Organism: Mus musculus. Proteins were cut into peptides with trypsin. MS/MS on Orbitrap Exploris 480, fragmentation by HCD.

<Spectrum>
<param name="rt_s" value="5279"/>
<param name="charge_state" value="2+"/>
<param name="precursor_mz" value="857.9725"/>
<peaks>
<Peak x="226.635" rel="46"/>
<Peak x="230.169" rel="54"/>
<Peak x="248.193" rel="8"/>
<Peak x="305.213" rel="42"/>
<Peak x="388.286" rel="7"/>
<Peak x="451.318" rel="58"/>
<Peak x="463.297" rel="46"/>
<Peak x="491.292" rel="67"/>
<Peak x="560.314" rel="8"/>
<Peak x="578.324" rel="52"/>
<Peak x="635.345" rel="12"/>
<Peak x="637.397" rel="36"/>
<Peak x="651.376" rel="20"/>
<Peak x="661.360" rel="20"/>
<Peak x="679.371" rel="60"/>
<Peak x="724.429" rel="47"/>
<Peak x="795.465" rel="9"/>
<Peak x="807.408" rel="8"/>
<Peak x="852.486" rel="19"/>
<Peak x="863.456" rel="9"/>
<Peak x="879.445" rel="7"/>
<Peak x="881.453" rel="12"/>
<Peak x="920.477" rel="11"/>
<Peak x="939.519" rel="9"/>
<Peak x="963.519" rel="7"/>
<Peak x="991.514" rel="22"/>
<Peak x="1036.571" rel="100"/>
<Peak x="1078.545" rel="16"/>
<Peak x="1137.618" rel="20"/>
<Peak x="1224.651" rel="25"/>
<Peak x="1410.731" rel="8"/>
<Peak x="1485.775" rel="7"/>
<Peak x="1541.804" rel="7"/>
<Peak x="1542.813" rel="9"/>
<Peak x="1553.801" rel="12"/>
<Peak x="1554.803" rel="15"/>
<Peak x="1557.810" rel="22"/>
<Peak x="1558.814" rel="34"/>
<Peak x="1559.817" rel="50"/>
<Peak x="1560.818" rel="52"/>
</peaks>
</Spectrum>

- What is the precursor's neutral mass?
  Taking the proton mass 1.00728 off the m/z and then multiplying by 2 gives 1713.930 Da.

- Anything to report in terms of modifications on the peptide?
  Yes (a TMTpro tag on the N-terminus and a TMTpro tag on K10).

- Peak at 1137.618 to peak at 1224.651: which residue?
  A gap of 87.033 fits serine (S), residue mass 87.032.

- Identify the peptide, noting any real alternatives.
  (tmtpro)-WSTPSGASWK(tmtpro)
Confidence: high, 99%

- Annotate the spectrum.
  305.213 = whole tag, 451.318 = y1, 463.297 = a1, 491.292 = b1, 560.314 = b2-H2O, 578.324 = b2, 637.397 = y2, 651.376 = a3, 661.360 = b3-H2O, 679.371 = b3, 724.429 = y3, 795.465 = y4, 852.486 = y5, 863.456 = b5, 920.477 = b6, 939.519 = y6, 963.519 = a7, 991.514 = b7, 1036.571 = y7, 1078.545 = b8, 1137.618 = y8, 1224.651 = y9

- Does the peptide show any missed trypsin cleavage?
  Zero.

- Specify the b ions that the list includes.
  b1, b2, b3, b5, b6, b7 and b8.